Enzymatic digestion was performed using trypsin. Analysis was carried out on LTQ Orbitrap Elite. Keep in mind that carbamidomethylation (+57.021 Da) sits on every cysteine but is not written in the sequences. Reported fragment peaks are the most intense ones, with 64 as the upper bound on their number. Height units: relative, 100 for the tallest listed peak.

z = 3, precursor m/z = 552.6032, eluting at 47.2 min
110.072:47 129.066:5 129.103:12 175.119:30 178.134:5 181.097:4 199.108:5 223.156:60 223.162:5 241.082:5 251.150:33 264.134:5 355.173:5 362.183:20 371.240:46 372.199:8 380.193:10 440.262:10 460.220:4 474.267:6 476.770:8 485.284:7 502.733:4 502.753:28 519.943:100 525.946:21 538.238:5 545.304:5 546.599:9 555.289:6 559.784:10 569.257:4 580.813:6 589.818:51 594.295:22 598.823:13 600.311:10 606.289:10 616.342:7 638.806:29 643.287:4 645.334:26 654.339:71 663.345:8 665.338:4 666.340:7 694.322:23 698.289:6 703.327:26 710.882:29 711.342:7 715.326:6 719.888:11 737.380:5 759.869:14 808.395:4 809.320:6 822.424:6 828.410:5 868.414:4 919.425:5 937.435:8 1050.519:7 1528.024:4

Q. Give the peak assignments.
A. 110.07 [Imm-H]; 129.07 [internal AG]; 175.12 [y1]; 223.16 [a2]; 251.15 [b2]; 362.18 [b3-H2O]; 371.24 [y3]; 380.19 [b3]; 440.26 [y4-H3PO4]; 476.77 [y9-H3PO4++]; 519.94 [p-H3PO4+++]; 538.24 [y4]; 546.60 [p-H2O+++]; 555.29 [y5-H3PO4]; 559.78 [b10++]; 589.82 [y11-H3PO4++]; 594.30 [b11-H3PO4++]; 606.29 [b5]; 638.81 [y11++]; 643.29 [b11++]; 654.34 [y12-H3PO4++]; 694.32 [y12-H2O++]; 703.33 [y12++]; 710.88 [y13-H3PO4++]; 759.87 [y13++]; 1050.52 [y9]

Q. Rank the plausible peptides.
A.
  HIEPELAGRDS[+79.9663]PVR - very high, 99%

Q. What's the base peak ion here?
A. The peak at m/z 519.943 is p-H3PO4+++: the whole peptide after loss of phosphoric acid.